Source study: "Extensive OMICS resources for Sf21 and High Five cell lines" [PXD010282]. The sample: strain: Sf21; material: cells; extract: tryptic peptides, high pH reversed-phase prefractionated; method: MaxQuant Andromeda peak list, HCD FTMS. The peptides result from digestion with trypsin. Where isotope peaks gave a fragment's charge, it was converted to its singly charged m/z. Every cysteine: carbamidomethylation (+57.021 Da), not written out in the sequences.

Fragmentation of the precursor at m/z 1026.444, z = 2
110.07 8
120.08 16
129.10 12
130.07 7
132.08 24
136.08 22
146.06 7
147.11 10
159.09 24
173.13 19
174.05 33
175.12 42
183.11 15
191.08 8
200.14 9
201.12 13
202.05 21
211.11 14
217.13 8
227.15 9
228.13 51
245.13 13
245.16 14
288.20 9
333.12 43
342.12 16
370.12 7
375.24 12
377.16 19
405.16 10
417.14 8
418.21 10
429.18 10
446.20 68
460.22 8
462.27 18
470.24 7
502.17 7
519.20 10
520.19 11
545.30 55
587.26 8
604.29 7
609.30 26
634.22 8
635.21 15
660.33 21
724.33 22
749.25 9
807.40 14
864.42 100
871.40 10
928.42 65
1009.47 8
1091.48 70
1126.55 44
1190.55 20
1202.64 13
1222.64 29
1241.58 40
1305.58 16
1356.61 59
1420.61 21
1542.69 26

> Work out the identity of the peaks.
y1 +R: 175.12
y2 +I: 288.20
y3 +S: 375.24
y4 +S: 462.27
y5 +M(ox): 609.30
y6 +D: 724.33
y7 +F: 871.40
y8 +G: 928.42
y9 +Y: 1091.48
y10 +V: 1190.55
y11 +D: 1305.58
y12 +D: 1420.61
b2 +IN: 228.13
b3 +W(diox): 446.20
y5-CH4SO: 545.30
y6-CH4SO: 660.33
y7-CH4SO: 807.40
y8-CH4SO: 864.42
y10-CH4SO: 1126.55
y10-NH3^2: 587.26
y11-CH4SO: 1241.58
y12-CH4SO: 1356.61
y13-CH4SO: 1542.69
b2-NH3: 211.11
b3-NH3: 429.18
a2: 200.14
a3: 418.21
int(SI-CO): 173.13
int(SI-H2O): 183.11
int(SI): 201.12
int(NW(diox)): 333.12
int(W(diox)W-CO): 377.16
int(W(diox)W): 405.16
int(WDD): 417.14
int(NW(diox)W): 519.20
int(W(diox)WD): 520.19
int(NW(diox)WD): 634.22
int(W(diox)WDD): 635.21
imm. F: 120.08
imm. Y: 136.08
imm. W: 159.09

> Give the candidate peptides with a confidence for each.
INW(diox)WDDVYGFDM(ox)SSIR - probable

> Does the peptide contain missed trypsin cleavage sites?
No missed sites.

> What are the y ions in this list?
y1, y2, y3, y4, y5, y6, y7, y8, y9, y10, y11 and y12.